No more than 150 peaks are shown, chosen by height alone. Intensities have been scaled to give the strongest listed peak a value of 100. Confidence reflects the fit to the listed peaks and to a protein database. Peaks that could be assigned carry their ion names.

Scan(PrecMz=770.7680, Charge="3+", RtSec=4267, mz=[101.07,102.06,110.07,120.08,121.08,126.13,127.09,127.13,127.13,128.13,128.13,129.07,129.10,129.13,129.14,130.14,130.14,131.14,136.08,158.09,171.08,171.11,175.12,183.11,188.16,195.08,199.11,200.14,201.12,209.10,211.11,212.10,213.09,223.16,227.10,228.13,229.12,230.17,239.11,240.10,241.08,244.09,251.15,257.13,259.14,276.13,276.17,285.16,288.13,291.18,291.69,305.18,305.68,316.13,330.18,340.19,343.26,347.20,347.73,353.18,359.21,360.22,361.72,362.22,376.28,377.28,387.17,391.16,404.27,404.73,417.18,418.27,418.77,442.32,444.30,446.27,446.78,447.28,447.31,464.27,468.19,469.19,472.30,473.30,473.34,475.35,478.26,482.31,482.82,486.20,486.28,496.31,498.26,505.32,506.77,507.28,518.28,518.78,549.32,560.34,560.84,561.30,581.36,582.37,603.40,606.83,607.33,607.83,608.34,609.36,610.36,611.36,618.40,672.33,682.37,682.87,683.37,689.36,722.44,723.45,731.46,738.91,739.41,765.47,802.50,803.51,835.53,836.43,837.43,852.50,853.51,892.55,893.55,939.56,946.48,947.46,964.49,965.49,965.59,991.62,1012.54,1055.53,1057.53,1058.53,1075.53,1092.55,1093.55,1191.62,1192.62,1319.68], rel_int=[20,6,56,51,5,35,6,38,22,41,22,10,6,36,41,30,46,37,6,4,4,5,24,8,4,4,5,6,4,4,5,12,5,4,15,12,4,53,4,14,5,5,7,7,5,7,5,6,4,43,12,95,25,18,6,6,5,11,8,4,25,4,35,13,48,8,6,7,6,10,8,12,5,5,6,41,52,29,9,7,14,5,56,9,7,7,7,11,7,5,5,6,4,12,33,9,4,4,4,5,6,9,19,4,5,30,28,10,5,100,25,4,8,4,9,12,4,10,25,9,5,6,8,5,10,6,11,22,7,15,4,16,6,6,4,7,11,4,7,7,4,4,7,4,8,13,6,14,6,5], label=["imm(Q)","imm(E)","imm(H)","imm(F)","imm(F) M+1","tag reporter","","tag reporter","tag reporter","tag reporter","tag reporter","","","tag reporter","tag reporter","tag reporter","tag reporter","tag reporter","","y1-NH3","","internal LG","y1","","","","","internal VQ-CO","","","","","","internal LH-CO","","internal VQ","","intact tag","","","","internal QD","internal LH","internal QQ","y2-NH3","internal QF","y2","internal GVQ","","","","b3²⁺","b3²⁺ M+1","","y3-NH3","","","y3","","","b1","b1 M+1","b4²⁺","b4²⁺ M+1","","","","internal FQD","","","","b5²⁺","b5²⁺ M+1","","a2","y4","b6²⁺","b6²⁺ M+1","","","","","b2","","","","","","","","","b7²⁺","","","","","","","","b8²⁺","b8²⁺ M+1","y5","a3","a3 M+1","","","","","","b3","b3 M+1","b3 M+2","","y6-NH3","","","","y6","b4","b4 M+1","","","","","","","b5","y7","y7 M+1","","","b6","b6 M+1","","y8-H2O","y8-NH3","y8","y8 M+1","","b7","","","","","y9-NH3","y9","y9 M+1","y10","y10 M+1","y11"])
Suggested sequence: (tmt)-ELHLLGVQVQQFQDVATR - near certain, 99%
PTMs: a TMT 6/10/11-plex tag on the N-terminus
Elemental formula: C100[13C]4H169N28[15N]O30
Calculated mass: 2309.2695 Da
Precursor mass error: +5.5 ppm
Intensity explained: 68%
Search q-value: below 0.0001
Protein's organism: Mus musculus
Stretches of unproven order: none

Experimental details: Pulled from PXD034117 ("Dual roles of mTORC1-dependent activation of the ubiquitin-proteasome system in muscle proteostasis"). The biological material was derived from Mus musculus. Experimental condition: material: skeletal muscle. Proteins were cut into peptides with trypsin. The spectra were recorded on Q Exactive HF.